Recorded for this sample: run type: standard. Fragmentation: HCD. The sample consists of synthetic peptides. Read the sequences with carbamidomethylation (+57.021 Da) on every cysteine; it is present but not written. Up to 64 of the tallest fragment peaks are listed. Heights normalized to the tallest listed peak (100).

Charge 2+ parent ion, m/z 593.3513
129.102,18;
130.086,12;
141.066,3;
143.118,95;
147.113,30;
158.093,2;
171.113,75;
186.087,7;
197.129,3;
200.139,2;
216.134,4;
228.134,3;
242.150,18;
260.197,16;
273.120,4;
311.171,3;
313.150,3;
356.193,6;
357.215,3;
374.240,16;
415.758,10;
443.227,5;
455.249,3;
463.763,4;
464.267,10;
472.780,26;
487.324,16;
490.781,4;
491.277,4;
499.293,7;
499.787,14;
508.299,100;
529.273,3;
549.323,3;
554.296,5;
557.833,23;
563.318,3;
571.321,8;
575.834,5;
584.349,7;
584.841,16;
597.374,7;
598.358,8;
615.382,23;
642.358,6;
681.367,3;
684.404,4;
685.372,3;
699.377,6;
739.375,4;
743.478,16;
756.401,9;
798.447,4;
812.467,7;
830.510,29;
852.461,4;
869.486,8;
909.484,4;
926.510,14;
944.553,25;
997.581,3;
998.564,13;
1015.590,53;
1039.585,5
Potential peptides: {"AVANSKQLNIK": 0.99}
Modified residues: none
Molecular formula: C51H92N16O16
Precursor mass error: +0.3 ppm
Bonds covered: 10 of 10
Neutral mass: 1184.688 Da
Order not fixed by the main ion series: none
Fragment annotation:
129.102,18 <y1-H2O>;
130.086,12 <y1-NH3>;
141.066,3 <unassigned>;
143.118,95 <a2>;
147.113,30 <y1>;
158.093,2 <AN-CO internal>;
171.113,75 <b2>;
186.087,7 <AN internal>;
197.129,3 <unassigned>;
200.139,2 <LN-CO internal>;
216.134,4 <SK internal>;
228.134,3 <LN internal>;
242.150,18 <b3>;
260.197,16 <y2>;
273.120,4 <ANS internal>;
311.171,3 <unassigned>;
313.150,3 <unassigned>;
356.193,6 <b4>;
357.215,3 <y3-NH3>;
374.240,16 <y3>;
415.758,10 <y7++>;
443.227,5 <b5>;
455.249,3 <unassigned>;
463.763,4 <unassigned>;
464.267,10 <y8-NH3++>;
472.780,26 <y8++>;
487.324,16 <y4>;
490.781,4 <unassigned>;
491.277,4 <unassigned>;
499.293,7 <y9-H2O++>;
499.787,14 <y9-NH3++>;
508.299,100 <y9++>;
529.273,3 <unassigned>;
549.323,3 <y10-NH3++>;
554.296,5 <b6-NH3>;
557.833,23 <y10++>;
563.318,3 <unassigned>;
571.321,8 <b6>;
575.834,5 <unassigned>;
584.349,7 <precursor-H2O++>;
584.841,16 <precursor-NH3++>;
597.374,7 <unassigned>;
598.358,8 <y5-NH3>;
615.382,23 <y5>;
642.358,6 <unassigned>;
681.367,3 <b7-H2O>;
684.404,4 <unassigned>;
685.372,3 <unassigned>;
699.377,6 <b7>;
739.375,4 <unassigned>;
743.478,16 <y6>;
756.401,9 <unassigned>;
798.447,4 <unassigned>;
812.467,7 <b8>;
830.510,29 <y7>;
852.461,4 <unassigned>;
869.486,8 <unassigned>;
909.484,4 <b9-NH3>;
926.510,14 <b9>;
944.553,25 <y8>;
997.581,3 <y9-H2O>;
998.564,13 <y9-NH3>;
1015.590,53 <y9>;
1039.585,5 <b10>